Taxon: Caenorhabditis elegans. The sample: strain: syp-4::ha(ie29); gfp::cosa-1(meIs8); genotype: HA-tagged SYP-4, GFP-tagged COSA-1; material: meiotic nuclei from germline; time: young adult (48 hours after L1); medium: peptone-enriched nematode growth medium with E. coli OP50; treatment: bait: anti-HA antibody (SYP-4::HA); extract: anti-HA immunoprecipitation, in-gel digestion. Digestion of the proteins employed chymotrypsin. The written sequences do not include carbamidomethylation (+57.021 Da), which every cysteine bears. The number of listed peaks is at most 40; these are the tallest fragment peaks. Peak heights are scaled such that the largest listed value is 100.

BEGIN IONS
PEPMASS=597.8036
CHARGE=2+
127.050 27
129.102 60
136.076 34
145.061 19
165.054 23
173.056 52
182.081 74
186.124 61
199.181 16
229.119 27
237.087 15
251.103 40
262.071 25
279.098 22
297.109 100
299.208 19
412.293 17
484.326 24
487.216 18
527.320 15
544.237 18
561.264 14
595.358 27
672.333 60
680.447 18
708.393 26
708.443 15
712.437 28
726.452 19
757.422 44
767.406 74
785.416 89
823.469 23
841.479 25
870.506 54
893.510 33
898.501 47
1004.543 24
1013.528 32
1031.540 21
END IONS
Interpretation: GDEGKGKIIDY [near certain, 99%]
Molecular formula: C52H83N13O19
Matched intensity: 69%
Backbone bonds with an ion: 8 of 10
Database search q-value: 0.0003
Organism: Caenorhabditis elegans
Observed mass: 1193.593 Da
Peak annotations: y2 (297.11), b8 (785.42), b8-H2O (767.41), y1 (182.08), internal-GK (186.12), b7 (672.33), a9 (870.51), b2 (173.06), b9 (898.50), a8 (757.42), imm Y (136.08), y8 (893.51), b10 (1013.53), internal-ID (229.12), y6 (708.39), y9-H2O (1004.54), y2-H2O (279.10), internal-GKI (299.21), a2 (145.06), b5 (487.22), b6 (544.24), internal-GKII (412.29)